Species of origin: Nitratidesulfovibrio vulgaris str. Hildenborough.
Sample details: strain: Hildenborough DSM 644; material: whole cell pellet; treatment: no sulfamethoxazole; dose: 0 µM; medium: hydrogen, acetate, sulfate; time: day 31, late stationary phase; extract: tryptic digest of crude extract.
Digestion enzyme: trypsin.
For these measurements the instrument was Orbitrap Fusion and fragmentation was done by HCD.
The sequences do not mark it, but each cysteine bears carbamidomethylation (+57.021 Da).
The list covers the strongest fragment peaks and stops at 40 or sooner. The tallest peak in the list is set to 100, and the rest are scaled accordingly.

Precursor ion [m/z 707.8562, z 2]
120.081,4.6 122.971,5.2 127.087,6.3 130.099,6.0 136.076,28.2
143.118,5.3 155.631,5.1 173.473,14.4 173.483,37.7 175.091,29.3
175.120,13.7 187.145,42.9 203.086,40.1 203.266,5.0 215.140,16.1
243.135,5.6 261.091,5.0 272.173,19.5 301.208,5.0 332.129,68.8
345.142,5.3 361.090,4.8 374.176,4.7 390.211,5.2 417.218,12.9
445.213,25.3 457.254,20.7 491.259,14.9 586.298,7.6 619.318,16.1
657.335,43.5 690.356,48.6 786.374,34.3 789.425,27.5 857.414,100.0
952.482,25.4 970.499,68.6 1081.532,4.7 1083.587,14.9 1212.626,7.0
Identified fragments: 175.12 -> y1+ +R; 272.17 -> y2+ +P; 457.25 -> y4+ +GQ; 586.30 -> y5+ +E; 657.34 -> y6+ +A; 786.37 -> y7+ +E; 857.41 -> y8+ +A; 970.50 -> y9+ +I; 1083.59 -> y10+ +I; 1212.63 -> y11+ +E; 203.09 -> b2+ +AM; 332.13 -> b3+ +E; 445.21 -> b4+ +I; 952.48 -> y9-H2O+; 175.09 -> a2+; 417.22 -> a4+; 243.14 -> int. EI; 261.09 -> int. ME; 374.18 -> int. MEI
Best hit: AMEIIAEAEGQPR
Confidence: firm
Modifications: none
Formula: C59H99N17O21S
Precursor error: +4.0 ppm
Intensity explained: 64%
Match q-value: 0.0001
Protein's organism: Nitratidesulfovibrio vulgaris
Neutral mass: 1413.698 Da
Likely co-fragmented peptide: TITAGDVPVTSEYVAQTAGSR, charge 3, m/z 708.36; its peaks: 215.14 -> b2+; 390.21 -> y4+; 491.26 -> y5+; 619.32 -> y6+; 690.36 -> y7+; 789.43 -> y8+; 1081.53 -> y10+